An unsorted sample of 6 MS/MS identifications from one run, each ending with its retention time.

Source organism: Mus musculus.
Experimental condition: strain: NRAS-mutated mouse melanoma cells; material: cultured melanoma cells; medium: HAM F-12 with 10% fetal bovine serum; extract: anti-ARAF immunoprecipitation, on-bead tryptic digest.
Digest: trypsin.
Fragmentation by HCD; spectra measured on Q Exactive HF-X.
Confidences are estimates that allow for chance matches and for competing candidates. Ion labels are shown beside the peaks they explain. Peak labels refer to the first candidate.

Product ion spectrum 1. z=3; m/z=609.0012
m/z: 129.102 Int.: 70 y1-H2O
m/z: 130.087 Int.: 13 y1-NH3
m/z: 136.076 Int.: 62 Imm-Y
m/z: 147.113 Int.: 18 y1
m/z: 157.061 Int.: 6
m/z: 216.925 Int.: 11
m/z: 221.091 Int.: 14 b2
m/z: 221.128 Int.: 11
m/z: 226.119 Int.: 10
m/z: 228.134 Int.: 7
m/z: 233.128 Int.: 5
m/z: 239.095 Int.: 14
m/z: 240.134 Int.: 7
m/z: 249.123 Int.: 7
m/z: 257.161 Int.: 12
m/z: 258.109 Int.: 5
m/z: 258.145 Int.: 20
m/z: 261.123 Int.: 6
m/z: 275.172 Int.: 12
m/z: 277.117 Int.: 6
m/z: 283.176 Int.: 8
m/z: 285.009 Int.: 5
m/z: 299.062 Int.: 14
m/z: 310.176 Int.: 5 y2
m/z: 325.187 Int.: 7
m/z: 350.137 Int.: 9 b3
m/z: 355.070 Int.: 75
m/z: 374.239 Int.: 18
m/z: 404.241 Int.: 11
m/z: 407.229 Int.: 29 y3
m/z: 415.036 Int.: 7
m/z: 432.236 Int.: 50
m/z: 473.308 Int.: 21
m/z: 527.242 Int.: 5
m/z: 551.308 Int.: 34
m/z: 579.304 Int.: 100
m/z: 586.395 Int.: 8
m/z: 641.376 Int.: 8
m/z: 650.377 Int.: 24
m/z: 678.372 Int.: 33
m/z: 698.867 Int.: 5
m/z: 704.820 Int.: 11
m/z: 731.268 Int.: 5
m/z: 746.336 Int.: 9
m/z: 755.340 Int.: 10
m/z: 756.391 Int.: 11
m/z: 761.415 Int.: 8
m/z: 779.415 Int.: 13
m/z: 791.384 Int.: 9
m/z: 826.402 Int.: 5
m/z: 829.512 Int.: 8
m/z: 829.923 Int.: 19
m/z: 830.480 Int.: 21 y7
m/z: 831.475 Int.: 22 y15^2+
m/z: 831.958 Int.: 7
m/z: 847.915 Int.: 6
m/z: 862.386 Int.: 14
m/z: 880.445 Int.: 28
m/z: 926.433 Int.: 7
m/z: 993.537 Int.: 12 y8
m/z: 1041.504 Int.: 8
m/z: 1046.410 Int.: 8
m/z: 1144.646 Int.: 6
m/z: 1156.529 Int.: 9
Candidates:
- YGEALGIKYPVQVPYK (prob. 99%)
Elution time: 64.5 minutes

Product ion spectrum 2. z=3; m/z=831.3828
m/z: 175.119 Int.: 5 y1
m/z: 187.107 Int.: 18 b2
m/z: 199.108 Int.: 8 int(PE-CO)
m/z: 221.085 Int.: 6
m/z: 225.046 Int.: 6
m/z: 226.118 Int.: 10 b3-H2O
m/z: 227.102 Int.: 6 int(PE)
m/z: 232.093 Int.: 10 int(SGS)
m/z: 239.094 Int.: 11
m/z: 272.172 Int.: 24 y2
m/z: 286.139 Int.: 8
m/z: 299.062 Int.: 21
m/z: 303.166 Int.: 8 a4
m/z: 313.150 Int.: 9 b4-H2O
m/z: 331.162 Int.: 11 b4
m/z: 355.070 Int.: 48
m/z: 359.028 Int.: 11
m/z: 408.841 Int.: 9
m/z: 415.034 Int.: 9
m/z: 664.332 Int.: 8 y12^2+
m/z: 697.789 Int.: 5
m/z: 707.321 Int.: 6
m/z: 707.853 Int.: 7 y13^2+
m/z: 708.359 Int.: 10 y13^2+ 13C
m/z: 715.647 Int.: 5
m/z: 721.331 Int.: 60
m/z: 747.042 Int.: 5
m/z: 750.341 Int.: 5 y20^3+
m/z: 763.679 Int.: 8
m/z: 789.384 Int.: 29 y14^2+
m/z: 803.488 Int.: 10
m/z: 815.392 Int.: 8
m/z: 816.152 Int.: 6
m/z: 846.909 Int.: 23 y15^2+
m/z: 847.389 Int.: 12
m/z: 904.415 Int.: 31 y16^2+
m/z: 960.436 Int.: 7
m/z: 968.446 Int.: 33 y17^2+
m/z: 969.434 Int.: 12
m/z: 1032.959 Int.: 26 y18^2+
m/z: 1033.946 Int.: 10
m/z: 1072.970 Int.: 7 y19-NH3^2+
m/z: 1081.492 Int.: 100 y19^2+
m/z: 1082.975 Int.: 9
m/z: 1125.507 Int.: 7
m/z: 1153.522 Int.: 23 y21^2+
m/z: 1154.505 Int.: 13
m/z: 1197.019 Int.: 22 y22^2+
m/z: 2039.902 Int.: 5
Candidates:
- VSGSPEQDDYSSGRQEALGQEPR (prob. 99%)
Elution time: 36.9 minutes

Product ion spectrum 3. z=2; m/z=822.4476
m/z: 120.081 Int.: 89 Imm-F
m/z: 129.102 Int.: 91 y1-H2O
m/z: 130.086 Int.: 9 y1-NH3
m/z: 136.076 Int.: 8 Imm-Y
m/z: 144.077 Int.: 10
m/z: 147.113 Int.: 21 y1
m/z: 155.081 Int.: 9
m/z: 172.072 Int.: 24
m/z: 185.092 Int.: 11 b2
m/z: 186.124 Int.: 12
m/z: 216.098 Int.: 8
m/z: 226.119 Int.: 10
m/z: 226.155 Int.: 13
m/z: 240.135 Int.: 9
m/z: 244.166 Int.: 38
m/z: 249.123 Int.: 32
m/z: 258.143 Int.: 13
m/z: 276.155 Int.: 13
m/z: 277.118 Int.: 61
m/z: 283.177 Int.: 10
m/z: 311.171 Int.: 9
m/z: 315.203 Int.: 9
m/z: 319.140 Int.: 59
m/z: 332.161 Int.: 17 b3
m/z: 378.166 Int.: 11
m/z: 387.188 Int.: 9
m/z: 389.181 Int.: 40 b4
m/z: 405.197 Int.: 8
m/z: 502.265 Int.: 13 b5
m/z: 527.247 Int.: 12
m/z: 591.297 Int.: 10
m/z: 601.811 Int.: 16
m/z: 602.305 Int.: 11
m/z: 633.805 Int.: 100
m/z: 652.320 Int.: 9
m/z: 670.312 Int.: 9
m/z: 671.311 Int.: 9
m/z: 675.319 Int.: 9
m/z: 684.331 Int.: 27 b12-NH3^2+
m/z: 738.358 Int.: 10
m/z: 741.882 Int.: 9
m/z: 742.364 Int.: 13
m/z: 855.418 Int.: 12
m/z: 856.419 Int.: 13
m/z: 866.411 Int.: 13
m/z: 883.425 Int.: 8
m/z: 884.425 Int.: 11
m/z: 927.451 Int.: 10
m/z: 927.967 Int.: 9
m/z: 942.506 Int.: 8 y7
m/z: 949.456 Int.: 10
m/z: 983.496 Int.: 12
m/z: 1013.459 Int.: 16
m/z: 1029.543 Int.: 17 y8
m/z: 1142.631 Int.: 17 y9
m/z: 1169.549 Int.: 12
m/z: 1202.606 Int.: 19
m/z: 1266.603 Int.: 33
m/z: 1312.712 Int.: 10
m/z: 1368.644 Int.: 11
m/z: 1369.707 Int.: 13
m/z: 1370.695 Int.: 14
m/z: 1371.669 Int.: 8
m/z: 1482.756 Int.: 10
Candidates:
- [Acetyl]-AAFGILSYEHRPLK (prob. 95%)
- [Acetyl]-AAFGILSYEHRLPK (prob. 5%)
Two adjacent residues could be the other way round.
Probable second peptide in the scan: FETPGVM[Oxidation]QFSVEEK (2+), giving y2 276.155, b2 277.118, b3 378.166, y3 405.197, y5 591.297, y8 1013.459, y10 1169.549, y11 1266.603
Elution time: 66.5 minutes

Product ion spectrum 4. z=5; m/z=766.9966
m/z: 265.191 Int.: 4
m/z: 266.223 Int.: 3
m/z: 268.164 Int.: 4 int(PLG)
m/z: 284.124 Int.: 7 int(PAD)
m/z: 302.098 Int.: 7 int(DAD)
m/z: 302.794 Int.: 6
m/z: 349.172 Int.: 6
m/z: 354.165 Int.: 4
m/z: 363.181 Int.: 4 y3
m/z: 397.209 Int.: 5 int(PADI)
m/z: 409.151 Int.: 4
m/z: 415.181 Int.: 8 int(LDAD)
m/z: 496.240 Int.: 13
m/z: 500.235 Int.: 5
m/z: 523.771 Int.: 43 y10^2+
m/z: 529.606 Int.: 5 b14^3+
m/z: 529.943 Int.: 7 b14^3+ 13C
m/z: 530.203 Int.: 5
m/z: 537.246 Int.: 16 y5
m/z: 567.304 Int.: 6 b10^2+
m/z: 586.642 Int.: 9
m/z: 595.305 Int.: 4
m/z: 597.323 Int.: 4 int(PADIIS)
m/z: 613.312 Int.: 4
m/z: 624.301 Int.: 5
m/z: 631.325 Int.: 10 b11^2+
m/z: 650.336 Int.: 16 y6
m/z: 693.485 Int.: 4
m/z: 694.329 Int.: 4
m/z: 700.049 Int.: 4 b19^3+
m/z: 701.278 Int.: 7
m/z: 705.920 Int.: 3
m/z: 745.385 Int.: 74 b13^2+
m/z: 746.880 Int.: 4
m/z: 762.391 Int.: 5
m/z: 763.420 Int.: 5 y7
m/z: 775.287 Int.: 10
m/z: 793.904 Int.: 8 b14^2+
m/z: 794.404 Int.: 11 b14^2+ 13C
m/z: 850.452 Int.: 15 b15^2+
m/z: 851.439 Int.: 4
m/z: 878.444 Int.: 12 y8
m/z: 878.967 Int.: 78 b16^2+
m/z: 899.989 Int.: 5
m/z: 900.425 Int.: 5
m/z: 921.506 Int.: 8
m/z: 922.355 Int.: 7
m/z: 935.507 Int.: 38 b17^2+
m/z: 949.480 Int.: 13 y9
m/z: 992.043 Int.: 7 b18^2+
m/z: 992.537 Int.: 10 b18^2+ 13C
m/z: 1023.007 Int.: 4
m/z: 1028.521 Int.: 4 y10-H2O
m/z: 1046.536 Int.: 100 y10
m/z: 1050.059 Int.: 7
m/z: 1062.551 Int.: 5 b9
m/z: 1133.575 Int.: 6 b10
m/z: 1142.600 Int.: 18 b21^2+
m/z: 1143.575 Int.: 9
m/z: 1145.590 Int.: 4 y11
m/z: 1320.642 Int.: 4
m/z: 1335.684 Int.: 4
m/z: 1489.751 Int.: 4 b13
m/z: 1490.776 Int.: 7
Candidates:
- AYQIRGHHVAQLDPLGILDADLDSSVPADIISSTDK (prob. 99%)
Elution time: 87.0 minutes

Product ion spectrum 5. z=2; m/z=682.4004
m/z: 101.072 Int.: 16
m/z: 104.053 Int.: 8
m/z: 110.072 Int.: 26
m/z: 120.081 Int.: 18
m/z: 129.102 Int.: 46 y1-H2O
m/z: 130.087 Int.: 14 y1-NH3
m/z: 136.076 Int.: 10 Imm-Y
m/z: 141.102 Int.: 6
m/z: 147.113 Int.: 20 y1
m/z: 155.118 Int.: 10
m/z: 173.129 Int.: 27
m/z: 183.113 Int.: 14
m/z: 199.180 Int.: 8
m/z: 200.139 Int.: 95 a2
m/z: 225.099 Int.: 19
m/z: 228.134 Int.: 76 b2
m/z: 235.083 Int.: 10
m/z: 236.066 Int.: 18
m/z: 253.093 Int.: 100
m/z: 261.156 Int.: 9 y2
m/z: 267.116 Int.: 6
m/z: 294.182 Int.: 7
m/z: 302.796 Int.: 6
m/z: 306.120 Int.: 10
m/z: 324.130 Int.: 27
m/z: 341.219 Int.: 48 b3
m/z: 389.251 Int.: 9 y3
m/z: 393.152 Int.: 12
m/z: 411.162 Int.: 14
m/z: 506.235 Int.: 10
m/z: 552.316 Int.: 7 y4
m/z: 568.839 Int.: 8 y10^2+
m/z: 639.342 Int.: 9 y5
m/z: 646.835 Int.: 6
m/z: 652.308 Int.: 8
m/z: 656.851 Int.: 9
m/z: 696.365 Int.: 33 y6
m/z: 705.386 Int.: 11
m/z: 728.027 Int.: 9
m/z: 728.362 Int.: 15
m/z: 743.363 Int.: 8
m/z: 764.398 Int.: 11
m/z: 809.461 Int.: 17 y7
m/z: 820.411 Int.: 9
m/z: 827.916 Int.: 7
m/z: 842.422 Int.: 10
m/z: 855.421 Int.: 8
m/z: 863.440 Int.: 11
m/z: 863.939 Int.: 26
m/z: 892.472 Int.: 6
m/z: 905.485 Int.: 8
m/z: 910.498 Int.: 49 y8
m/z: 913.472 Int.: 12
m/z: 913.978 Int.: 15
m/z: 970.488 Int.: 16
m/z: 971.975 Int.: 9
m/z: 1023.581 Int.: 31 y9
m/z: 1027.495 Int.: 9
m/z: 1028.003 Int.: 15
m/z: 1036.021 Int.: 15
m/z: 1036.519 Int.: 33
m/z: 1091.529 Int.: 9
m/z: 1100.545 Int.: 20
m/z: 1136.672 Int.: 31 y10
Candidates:
- NILLTIGSYKNK (prob. 99%)
Elution time: 52.8 minutes

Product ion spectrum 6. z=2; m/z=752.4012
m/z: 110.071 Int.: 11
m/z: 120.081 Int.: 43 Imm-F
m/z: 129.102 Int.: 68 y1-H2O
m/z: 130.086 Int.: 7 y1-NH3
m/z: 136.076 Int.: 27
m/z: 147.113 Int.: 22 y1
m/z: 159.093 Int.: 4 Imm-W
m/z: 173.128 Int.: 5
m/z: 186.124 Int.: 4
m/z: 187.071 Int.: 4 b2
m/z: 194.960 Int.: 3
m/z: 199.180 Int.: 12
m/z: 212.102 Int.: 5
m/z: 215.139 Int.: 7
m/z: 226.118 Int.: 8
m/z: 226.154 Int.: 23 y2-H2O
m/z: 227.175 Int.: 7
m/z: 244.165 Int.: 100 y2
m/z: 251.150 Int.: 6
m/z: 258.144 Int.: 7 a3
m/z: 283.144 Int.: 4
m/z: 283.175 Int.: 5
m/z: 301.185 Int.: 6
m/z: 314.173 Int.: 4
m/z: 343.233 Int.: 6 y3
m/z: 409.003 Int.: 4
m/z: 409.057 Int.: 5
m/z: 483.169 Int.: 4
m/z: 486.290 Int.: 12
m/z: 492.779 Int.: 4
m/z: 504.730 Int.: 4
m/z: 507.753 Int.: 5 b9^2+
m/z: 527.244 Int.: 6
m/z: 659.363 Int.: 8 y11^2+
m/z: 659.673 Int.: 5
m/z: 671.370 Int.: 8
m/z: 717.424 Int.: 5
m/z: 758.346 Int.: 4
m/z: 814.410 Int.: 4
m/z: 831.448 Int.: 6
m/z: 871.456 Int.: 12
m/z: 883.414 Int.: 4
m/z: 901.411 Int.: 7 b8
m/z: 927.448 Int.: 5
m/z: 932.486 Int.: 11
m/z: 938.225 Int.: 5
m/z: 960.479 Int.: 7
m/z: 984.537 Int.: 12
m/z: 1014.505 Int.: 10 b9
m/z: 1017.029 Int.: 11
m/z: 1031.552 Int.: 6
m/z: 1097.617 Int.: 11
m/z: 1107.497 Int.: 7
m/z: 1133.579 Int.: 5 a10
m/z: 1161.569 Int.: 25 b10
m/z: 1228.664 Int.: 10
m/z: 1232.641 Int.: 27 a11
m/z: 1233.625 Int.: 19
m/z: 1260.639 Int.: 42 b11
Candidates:
- ADVSAWRDLFVPK (prob. 99%)
Elution time: 73.5 minutes